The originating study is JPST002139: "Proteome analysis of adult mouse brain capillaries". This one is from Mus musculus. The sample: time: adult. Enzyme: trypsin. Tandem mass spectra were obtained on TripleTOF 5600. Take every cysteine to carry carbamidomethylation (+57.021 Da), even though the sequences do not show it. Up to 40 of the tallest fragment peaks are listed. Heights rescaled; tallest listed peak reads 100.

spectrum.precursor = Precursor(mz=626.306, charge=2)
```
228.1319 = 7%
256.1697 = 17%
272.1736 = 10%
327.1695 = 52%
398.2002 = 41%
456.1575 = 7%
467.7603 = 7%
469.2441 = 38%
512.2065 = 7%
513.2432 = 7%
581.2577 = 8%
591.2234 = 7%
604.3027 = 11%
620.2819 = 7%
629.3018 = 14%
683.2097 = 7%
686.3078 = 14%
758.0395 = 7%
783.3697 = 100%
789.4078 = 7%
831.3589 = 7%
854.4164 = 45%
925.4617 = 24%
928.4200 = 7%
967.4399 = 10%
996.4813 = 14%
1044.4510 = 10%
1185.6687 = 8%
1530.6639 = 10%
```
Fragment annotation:
272.1736	y2
629.3018	y7
783.3697	y9
854.4164	y10
925.4617	y11
996.4813	y12
327.1695	b4
398.2002	b5
469.2441	b6
228.1319	a3
Top hit: [Acetyl]-AAAAAAPGGGGGEPR
Confidence in the match: 0.90
Mods: acetylation on the N-terminus; Elemental formula: C51H82N18O19; Calculated monoisotopic mass: 1250.6004 Da; Bond coverage: 6 of 14; Protein's organism: Mus musculus; Measured neutral mass: 1250.597 Da; Order not shown by the fragments: A1-A3, P7-G8, G9-E13, P14-R15